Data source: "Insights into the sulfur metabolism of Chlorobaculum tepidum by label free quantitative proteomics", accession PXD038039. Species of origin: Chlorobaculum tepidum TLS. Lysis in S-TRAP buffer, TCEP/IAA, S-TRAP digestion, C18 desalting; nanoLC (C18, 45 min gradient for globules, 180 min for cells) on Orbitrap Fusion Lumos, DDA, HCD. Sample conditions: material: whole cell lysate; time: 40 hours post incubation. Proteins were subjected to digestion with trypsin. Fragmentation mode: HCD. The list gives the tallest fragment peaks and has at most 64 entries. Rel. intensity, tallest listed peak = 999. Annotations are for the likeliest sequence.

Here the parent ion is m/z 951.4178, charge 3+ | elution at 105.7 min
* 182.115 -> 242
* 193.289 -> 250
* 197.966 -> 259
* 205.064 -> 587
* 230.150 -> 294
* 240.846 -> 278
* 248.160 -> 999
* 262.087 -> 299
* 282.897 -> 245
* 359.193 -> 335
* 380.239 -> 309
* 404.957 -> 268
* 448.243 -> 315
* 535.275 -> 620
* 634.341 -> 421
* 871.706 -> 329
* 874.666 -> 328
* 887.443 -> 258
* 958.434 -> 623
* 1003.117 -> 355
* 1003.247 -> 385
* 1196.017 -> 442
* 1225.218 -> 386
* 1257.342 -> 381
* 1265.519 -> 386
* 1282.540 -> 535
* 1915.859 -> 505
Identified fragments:
205.064	b2
230.150	y2-H2O
248.160	y2
262.087	b3
359.193	y3-H2O
448.243	y4
535.275	y5
634.341	y6
958.434	y17^2
1196.017	y22^2
1915.859	y17
Peptide call: GM[Oxidation]GSLGAMSEPEGSSDRYFQDVSAETK [90%]
Modified residues: oxidation on M2 | Formula: C117H182N32O47S2 | Precursor error: +1.4 ppm | Explained intensity: 51% | Bond coverage: 8 of 26 | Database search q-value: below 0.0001 | Organism: Chlorobaculum tepidum | Measured neutral mass: 2851.232 Da | Residues whose order the peaks leave open: G1-M2, S4-L5, G6-E10, P11-D21, A24-E25, T26-K27